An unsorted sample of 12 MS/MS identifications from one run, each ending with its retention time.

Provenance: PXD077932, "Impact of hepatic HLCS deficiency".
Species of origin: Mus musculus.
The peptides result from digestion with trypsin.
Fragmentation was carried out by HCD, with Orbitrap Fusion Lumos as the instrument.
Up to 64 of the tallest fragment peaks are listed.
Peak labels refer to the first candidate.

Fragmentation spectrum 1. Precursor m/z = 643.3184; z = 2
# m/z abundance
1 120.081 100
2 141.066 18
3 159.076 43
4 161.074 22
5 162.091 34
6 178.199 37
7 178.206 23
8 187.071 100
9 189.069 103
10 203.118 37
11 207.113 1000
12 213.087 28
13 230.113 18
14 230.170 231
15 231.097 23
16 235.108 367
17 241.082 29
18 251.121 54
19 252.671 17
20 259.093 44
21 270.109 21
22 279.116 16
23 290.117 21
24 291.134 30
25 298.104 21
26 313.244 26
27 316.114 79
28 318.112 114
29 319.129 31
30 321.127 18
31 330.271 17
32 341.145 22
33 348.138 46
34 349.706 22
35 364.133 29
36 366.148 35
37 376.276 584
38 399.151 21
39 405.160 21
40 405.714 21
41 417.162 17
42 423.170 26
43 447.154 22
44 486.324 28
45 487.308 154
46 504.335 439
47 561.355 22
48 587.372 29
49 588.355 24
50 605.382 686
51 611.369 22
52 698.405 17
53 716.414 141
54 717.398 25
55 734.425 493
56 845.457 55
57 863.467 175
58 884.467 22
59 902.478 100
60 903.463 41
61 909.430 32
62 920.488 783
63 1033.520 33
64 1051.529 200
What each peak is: 376.276: y(1), 504.335: y(2), 605.382: y(3), 734.425: y(4), 863.467: y(5), 920.488: y(6), 1051.529: y(7), 235.108: b(2), 366.148: b(3), 423.170: b(4), 486.324: y(2)-H2O, 487.308: y(2)-NH3, 587.372: y(3)-H2O, 588.355: y(3)-NH3, 716.414: y(4)-H2O, 717.398: y(4)-NH3, 845.457: y(5)-H2O, 902.478: y(6)-H2O, 903.463: y(6)-NH3, 1033.520: y(7)-H2O, 348.138: b(3)-H2O, 405.160: b(4)-H2O, 207.113: a(2), 159.076: int. GE-CO, 161.074: int. MG-CO, 187.071: int. GE, 189.069: int. MG, 213.087: int. ET-H2O, 230.113: int. TQ, 231.097: int. ET, 241.082: int. EE-H2O, 251.121: int. FM-CO, 259.093: int. EE, 279.116: int. FM, 298.104: int. GEE-H2O, 316.114: int. GEE, 318.112: int. MGE, 417.162: int. GEET, 447.154: int. MGEE, 120.081: imm. F, 230.170: tag ion
Top candidate: SFMGEETQK(+229.16)
Confidence: almost certain
Elution time: 36.9 minutes

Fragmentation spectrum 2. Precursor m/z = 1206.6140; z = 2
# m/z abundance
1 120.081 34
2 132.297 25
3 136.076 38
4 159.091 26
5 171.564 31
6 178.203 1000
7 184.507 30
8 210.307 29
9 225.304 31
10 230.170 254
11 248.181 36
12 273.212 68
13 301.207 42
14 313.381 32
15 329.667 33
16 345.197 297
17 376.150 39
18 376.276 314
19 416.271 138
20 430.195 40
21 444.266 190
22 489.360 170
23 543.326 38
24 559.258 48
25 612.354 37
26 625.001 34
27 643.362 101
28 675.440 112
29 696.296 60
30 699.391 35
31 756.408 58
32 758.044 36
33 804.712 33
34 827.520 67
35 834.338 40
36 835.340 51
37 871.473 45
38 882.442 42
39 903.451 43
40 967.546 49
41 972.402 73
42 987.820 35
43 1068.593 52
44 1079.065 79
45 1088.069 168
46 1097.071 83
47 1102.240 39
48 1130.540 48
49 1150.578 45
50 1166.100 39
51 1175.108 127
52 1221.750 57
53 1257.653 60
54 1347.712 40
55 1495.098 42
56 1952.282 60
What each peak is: 376.276: y(1), 489.360: y(2), 675.440: y(3), 967.546: y(5), 1068.593: y(6), 345.197: b(1), 444.266: b(2), 612.354: b(4), 699.391: b(5), 756.408: b(6), 903.451: b(7), 416.271: a(2), 120.081: imm. F, 136.076: imm. Y, 159.091: imm. W, 230.170: tag ion
Top candidate: (+229.16)-DVPASGM(+15.99)YFMTYEWLK(+229.16)
Confidence: highly likely
Elution time: 72.9 minutes

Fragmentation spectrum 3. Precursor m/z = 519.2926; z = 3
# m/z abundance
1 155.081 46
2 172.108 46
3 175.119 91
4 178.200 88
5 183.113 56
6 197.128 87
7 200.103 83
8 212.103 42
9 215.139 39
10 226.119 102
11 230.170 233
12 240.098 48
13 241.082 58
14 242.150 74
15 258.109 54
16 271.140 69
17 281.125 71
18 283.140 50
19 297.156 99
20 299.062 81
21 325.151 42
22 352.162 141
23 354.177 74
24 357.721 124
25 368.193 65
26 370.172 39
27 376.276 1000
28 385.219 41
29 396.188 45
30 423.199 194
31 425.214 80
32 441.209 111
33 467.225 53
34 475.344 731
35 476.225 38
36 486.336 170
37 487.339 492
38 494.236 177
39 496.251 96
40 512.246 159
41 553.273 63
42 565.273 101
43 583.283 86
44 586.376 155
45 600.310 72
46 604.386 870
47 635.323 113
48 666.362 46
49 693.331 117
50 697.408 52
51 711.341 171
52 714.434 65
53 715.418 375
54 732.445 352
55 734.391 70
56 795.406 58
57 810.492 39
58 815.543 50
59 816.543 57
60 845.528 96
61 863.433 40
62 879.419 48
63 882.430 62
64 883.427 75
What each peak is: 376.276: y(1), 475.344: y(2), 604.386: y(3), 732.445: y(4), 845.528: y(5), 370.172: b(5), 441.209: b(6), 512.246: b(7), 583.283: b(8), 711.341: b(9), 586.376: y(3)-H2O, 714.434: y(4)-H2O, 715.418: y(4)-NH3, 357.721: y(4)-H2O++, 352.162: b(5)-H2O, 423.199: b(6)-H2O, 494.236: b(7)-H2O, 565.273: b(8)-H2O, 693.331: b(9)-H2O, 155.081: int. GP, 172.108: int. AQ-CO, 200.103: int. AQ, 212.103: int. GPG, 226.119: int. PGA, 240.098: int. QE-H2O, 242.150: int. QI, 258.109: int. QE, 271.140: int. AAQ, 283.140: int. GPGA, 297.156: int. PGAA, 368.193: int. PGAAA, 496.251: int. PGAAAQ, 230.170: tag ion
Top candidate: ASGPGAAAQIQEVK(+229.16)
Confidence: almost certain
Elution time: 38.0 minutes

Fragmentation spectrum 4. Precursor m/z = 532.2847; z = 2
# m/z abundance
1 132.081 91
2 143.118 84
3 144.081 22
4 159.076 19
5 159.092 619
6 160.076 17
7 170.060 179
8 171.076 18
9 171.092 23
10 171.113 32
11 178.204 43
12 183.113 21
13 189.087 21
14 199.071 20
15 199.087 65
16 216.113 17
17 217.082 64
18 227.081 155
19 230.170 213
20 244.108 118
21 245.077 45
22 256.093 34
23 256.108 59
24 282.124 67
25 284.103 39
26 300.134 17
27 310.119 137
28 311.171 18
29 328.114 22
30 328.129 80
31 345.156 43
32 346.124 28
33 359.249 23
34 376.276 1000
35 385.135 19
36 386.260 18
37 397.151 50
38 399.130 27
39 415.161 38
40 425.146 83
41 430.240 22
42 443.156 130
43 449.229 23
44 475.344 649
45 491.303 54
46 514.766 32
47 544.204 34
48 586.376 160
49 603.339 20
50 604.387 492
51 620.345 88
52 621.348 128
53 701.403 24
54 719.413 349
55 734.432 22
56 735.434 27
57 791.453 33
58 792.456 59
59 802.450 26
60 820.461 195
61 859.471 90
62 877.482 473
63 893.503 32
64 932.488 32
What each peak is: 376.276: y(1), 475.344: y(2), 604.387: y(3), 719.413: y(4), 820.461: y(5), 877.482: y(6), 244.108: b(2), 345.156: b(3), 359.249: y(1)-NH3, 586.376: y(3)-H2O, 701.403: y(4)-H2O, 802.450: y(5)-H2O, 859.471: y(6)-H2O, 430.240: y(6)-H2O++, 216.113: a(2), 159.076: int. GT, 189.087: int. TD-CO, 199.071: int. TD-H2O, 217.082: int. TD, 245.077: int. DE, 328.114: int. TDE-H2O, 346.124: int. TDE, 159.092: imm. W, 230.170: tag ion
Top candidate: WGTDEVK(+229.16)
Confidence: almost certain
Elution time: 36.7 minutes

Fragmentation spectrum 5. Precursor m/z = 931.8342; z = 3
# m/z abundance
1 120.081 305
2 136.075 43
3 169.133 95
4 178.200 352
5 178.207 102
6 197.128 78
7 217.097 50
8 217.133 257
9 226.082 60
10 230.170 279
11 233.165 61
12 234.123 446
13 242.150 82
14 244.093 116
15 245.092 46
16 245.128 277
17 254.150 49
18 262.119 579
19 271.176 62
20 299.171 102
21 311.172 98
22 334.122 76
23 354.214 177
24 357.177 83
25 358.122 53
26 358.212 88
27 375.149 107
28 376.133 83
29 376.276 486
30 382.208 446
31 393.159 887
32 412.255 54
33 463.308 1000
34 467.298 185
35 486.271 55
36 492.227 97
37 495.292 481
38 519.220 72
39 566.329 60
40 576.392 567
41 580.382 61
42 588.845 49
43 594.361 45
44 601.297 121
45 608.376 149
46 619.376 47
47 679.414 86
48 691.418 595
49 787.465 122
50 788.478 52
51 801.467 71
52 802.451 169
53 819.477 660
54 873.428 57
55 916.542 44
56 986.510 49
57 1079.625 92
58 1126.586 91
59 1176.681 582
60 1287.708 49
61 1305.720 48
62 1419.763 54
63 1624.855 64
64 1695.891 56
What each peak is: 376.276: y(1), 463.308: y(2), 576.392: y(3), 691.418: y(4), 819.477: y(5), 1079.625: y(7), 1176.681: y(8), 588.845: y(8)++, 1305.720: y(9), 1419.763: y(10), 262.119: b(2), 393.159: b(3), 492.227: b(4), 873.428: b(9), 986.510: b(10), 801.467: y(5)-H2O, 802.451: y(5)-NH3, 1287.708: y(9)-H2O, 245.092: b(2)-NH3, 375.149: b(3)-H2O, 376.133: b(3)-NH3, 234.123: a(2), 169.133: int. VP-CO, 197.128: int. VP, 217.133: int. PF-CO, 226.082: int. NE-H2O, 242.150: int. IQ, 244.093: int. NE, 245.128: int. PF, 254.150: int. PVG, 299.171: int. GGAI, 311.172: int. PVGG, 357.177: int. IQD, 358.212: int. PFI, 382.208: int. PVGGA, 486.271: int. PFIQ, 495.292: int. PVGGAI, 601.297: int. PFIQD, 120.081: imm. F, 230.170: tag ion
Top candidate: NFMVPVGGAIIAGFNEPFIQDISK(+229.16)
Confidence: almost certain
Elution time: 80.1 minutes

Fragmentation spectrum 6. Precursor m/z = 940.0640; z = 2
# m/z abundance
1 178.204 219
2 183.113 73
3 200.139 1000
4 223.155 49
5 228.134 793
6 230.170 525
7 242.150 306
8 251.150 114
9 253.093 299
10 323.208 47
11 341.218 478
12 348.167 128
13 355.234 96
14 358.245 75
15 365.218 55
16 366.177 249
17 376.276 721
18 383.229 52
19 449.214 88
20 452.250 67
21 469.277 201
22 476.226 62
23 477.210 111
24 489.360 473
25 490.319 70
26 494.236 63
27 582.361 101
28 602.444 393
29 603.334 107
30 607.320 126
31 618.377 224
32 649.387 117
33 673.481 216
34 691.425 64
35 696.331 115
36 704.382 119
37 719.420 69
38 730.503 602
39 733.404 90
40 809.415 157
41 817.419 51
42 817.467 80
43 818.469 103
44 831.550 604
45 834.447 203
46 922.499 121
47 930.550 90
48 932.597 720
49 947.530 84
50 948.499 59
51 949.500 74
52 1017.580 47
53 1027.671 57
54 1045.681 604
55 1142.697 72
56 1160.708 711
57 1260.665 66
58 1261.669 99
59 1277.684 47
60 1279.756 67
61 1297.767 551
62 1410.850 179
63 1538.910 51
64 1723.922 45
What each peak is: 376.276: y(1), 489.360: y(2), 602.444: y(3), 673.481: y(4), 730.503: y(5), 831.550: y(6), 932.597: y(7), 1045.681: y(8), 1160.708: y(9), 1297.767: y(10), 649.387: y(10)++, 1410.850: y(11), 1538.910: y(12), 228.134: b(2), 341.218: b(3), 469.277: b(4), 582.361: b(5), 719.420: b(6), 834.447: b(7), 947.530: b(8), 1277.684: b(12), 1027.671: y(8)-H2O, 1142.697: y(9)-H2O, 1279.756: y(10)-H2O, 323.208: b(3)-H2O, 452.250: b(4)-NH3, 817.419: b(7)-NH3, 1260.665: b(12)-NH3, 200.139: a(2), 691.425: a(6), 223.155: int. LH-CO, 242.150: int. LQ, 251.150: int. LH, 253.093: int. HD, 355.234: int. ILQ, 366.177: int. LHD, 494.236: int. QLHD, 230.170: tag ion, 1261.669: b(12)-NH3 iso1
Top candidate: NILQLHDLTTGALLK(+229.16)
Confidence: almost certain
Elution time: 65.3 minutes

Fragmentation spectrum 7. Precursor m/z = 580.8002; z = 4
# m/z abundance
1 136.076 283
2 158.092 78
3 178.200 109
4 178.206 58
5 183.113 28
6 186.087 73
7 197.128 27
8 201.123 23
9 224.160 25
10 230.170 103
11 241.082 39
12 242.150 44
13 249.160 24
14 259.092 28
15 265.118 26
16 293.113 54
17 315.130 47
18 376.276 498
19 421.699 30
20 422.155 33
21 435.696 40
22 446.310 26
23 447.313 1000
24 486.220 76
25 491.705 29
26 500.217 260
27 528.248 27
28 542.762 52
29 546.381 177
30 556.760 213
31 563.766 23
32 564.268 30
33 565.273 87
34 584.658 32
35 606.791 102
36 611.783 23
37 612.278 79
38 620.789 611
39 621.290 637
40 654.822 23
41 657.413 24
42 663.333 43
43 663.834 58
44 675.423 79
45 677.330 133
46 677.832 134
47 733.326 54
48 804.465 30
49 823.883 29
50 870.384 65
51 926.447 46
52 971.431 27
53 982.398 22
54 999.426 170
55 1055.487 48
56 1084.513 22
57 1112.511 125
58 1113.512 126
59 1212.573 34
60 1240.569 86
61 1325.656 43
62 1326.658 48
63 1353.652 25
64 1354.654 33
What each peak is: 376.276: y(1), 447.313: y(2), 224.160: y(2)++, 546.381: y(3), 675.423: y(4), 804.465: y(5), 186.087: b(2), 315.130: b(3), 733.326: b(6), 870.384: b(7), 435.696: b(7)++, 999.426: b(8), 500.217: b(8)++, 1112.511: b(9), 556.760: b(9)++, 1240.569: b(10), 620.789: b(10)++, 1353.652: b(11), 677.330: b(11)++, 657.413: y(4)-H2O, 982.398: b(8)-NH3, 491.705: b(8)-NH3++, 611.783: b(10)-H2O++, 612.278: b(10)-NH3++, 158.092: a(2), 971.431: a(8), 1084.513: a(9), 1212.573: a(10), 1325.656: a(11), 241.082: int. EE-H2O, 242.150: int. IQ, 259.092: int. EE, 265.118: int. YE-CO, 293.113: int. YE, 422.155: int. YEE, 136.076: imm. Y, 230.170: tag ion, 621.290: b(10)++ iso1, 677.832: b(11)++ iso1, 1113.512: b(9) iso1, 1326.658: a(11) iso1, 1354.654: b(11) iso1
Top candidate: NAEFDRHEIQIYEEVAK(+229.16)
Confidence: almost certain
Elution time: 56.7 minutes

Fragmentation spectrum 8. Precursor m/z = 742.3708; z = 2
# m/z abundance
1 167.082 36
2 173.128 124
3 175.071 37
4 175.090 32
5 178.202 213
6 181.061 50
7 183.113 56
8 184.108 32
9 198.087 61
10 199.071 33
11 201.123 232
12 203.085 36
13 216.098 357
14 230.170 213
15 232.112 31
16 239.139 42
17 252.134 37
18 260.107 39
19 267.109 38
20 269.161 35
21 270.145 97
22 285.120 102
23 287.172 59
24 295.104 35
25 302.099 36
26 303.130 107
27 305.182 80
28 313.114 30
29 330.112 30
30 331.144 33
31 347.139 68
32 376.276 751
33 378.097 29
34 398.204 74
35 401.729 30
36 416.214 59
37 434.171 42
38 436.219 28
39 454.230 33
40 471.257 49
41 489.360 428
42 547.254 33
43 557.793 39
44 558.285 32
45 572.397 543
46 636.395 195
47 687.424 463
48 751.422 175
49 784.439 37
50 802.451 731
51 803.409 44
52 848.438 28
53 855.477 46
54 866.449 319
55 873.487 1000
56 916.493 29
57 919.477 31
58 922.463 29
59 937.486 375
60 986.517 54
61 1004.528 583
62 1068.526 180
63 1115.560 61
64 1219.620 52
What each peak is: 376.276: y(1), 489.360: y(2), 636.395: y(3), 751.422: y(4), 866.449: y(5), 937.486: y(6), 1068.526: y(7), 201.123: b(2), 416.214: b(4), 547.254: b(5), 572.397: y(3)-CH4SO, 687.424: y(4)-CH4SO, 802.451: y(5)-CH4SO, 848.438: y(5)-H2O, 873.487: y(6)-CH4SO, 919.477: y(6)-H2O, 1004.528: y(7)-CH4SO, 1219.620: y(9)-CH4SO, 183.113: b(2)-H2O, 270.145: b(3)-H2O, 398.204: b(4)-H2O, 173.128: a(2), 285.120: int. SSQ-H2O, 302.099: int. ADD, 303.130: int. SSQ, 331.144: int. QMA, 347.139: int. SQM, 378.097: int. DDM(+15.99), 434.171: int. SSQM, 230.170: tag ion
Top candidate: LSSQMADDM(+15.99)LK(+229.16)
Confidence: almost certain
Elution time: 38.4 minutes

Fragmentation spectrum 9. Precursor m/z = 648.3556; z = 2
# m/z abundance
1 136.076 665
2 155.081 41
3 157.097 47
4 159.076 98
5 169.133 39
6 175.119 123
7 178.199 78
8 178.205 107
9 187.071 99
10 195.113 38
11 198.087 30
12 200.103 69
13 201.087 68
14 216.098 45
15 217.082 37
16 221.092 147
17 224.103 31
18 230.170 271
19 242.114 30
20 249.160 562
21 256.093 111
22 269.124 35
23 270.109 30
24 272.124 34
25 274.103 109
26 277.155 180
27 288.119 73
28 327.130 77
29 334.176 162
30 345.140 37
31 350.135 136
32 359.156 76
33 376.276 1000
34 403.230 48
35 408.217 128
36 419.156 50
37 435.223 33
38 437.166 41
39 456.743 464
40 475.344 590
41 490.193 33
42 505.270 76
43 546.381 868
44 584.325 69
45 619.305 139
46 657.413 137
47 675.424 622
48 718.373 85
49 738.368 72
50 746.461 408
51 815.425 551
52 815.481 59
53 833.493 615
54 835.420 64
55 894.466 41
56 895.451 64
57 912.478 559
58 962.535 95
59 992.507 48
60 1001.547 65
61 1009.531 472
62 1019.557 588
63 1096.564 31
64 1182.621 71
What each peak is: 376.276: y(1), 475.344: y(2), 546.381: y(3), 675.424: y(4), 746.461: y(5), 833.493: y(6), 962.535: y(7), 1019.557: y(8), 1182.621: y(9), 277.155: b(2), 334.176: b(3), 657.413: y(4)-H2O, 815.481: y(6)-H2O, 1001.547: y(8)-H2O, 249.160: a(2), 159.076: int. SA, 187.071: int. GE, 201.087: int. AE, 217.082: int. ES, 221.092: int. YG, 256.093: int. GES-H2O, 270.109: int. ESA-H2O, 272.124: int. AEA, 274.103: int. GES, 288.119: int. ESA, 345.140: int. GESA, 350.135: int. YGE, 359.156: int. SAEA, 437.166: int. YGES, 136.076: imm. Y, 230.170: tag ion
Top candidate: IYGESAEAVK(+229.16)
Confidence: almost certain
Elution time: 34.6 minutes

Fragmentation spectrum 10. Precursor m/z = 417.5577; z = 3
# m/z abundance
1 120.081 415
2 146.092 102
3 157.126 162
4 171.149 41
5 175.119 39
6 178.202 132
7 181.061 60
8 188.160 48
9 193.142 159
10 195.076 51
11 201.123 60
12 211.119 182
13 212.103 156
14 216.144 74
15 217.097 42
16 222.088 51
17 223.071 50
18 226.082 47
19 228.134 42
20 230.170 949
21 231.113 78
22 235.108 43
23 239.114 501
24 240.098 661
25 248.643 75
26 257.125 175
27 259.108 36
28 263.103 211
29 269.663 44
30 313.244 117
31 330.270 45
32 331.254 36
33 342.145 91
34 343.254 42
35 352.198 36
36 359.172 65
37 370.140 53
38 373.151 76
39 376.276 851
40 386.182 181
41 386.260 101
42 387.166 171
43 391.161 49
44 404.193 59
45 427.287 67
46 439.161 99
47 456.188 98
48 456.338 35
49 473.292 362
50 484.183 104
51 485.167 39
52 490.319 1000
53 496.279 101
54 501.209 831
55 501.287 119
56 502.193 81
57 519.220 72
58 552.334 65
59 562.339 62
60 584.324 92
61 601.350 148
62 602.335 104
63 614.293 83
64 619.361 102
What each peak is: 376.276: y(1), 490.319: y(2), 619.361: y(3), 257.125: b(2), 404.193: b(3), 519.220: b(4), 473.292: y(2)-NH3, 601.350: y(3)-H2O, 602.335: y(3)-NH3, 239.114: b(2)-H2O, 240.098: b(2)-NH3, 386.182: b(3)-H2O, 387.166: b(3)-NH3, 501.209: b(4)-H2O, 502.193: b(4)-NH3, 614.293: b(5)-H2O, 235.108: int. FD-CO, 263.103: int. FD, 391.161: int. QFD, 120.081: imm. F, 230.170: tag ion
Top candidate: QQFDLENK(+229.16)
Confidence: almost certain
Elution time: 42.3 minutes

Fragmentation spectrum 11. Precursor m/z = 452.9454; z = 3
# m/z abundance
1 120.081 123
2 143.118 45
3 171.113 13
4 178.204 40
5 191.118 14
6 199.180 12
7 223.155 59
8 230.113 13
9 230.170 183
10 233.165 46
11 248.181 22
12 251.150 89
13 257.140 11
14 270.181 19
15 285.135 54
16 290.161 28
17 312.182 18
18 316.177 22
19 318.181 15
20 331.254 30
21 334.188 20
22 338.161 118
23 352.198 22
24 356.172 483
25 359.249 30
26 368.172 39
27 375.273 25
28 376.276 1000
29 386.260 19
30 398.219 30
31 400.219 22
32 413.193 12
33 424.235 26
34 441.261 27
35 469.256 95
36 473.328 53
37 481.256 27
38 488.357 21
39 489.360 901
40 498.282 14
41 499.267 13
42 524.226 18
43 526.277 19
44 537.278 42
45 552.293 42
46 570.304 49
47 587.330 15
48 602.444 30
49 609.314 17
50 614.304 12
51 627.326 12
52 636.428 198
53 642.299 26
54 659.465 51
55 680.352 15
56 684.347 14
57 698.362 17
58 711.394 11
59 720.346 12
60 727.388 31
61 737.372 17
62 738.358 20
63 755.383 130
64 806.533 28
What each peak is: 376.276: y(1), 489.360: y(2), 602.444: y(3), 659.465: y(4), 356.172: b(3), 469.256: b(4), 570.304: b(5), 698.362: b(6), 755.383: b(7), 359.249: y(1)-NH3, 338.161: b(3)-H2O, 552.293: b(5)-H2O, 680.352: b(6)-H2O, 737.372: b(7)-H2O, 738.358: b(7)-NH3, 191.118: a(2), 441.261: a(4), 727.388: a(7), 143.118: int. GL-CO, 171.113: int. GL, 223.155: int. HI-CO, 230.113: int. TQ, 251.150: int. HI, 257.140: int. FH-CO, 285.135: int. FH, 334.188: int. HIT-H2O, 352.198: int. HIT, 398.219: int. FHI, 400.219: int. ITQG, 499.267: int. FHIT, 120.081: imm. F, 230.170: tag ion
Top candidate: AFHITQGLLK(+229.16)
Confidence: almost certain
Elution time: 54.8 minutes

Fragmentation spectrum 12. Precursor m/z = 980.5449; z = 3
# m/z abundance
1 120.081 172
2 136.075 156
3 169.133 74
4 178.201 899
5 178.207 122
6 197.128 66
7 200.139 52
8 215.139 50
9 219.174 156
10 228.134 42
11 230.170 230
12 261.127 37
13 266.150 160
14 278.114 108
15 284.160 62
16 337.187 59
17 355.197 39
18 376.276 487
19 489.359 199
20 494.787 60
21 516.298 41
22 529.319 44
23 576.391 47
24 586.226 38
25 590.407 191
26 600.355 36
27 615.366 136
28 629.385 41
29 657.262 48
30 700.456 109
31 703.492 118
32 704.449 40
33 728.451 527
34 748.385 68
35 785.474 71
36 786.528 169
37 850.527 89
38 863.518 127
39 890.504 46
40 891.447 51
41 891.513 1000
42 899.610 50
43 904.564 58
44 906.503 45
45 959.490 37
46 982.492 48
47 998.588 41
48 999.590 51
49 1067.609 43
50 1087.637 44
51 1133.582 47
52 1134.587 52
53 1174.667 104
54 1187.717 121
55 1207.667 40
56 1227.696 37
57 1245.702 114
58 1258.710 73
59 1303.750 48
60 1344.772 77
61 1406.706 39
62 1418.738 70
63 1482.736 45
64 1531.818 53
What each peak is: 376.276: y(1), 489.359: y(2), 590.407: y(3), 703.492: y(4), 850.527: y(5), 1482.736: y(10), 615.366: b(5), 728.451: b(6), 891.513: b(7), 1087.637: b(9), 1174.667: b(10), 1245.702: b(11), 1344.772: b(12), 786.528: y(5)-CH4SO, 899.610: y(6)-CH4SO, 1258.710: y(9)-CH4SO, 1418.738: y(10)-CH4SO, 1531.818: y(11)-CH4SO, 1227.696: b(11)-H2O, 700.456: a(6), 863.518: a(7), 169.133: int. PV-CO, 197.128: int. PV, 215.139: int. LT, 228.134: int. GGL, 261.127: int. IM(+15.99), 266.150: int. PVS-H2O, 284.160: int. PVS, 355.197: int. PVSA, 136.075: imm. Y, 230.170: tag ion
Top candidate: (+229.16)-ALSGGLYPVSAVLC(+57.02)DDEIM(+15.99)LTIK(+229.16)
Confidence: highly likely
Elution time: 78.4 minutes